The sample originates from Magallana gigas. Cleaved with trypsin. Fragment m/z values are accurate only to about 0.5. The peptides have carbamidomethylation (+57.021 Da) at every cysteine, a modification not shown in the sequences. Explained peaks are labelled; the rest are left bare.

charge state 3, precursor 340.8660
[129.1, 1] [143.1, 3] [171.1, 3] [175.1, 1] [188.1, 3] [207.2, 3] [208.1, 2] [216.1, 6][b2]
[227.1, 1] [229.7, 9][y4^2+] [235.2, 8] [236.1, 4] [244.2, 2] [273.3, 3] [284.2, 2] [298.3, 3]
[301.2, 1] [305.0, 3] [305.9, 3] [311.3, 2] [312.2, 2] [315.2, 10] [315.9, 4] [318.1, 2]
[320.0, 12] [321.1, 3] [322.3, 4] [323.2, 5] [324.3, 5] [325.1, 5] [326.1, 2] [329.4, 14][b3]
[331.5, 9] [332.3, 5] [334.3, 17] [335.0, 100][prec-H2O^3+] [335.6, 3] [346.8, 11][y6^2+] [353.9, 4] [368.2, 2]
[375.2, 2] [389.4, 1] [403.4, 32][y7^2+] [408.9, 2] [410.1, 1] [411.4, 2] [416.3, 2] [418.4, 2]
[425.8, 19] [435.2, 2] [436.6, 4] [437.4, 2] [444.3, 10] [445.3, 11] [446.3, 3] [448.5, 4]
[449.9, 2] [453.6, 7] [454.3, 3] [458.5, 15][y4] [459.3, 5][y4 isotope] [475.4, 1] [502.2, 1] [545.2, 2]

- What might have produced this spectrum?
  NTLPHPLTK, probability 0.98

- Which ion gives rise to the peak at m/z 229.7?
  At m/z 229.7 the ion is y4^2+, which denotes the last 4 residues (PLTK), charge 2+.

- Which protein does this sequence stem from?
  protein-glutamine gamma-glutamyltransferase (CGI_10009854, K1QKI2), residues 1614 to 1622; number of other genes with the same peptide: 4.

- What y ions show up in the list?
  y4, y6 and y7.

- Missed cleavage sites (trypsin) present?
  The peptide contains none.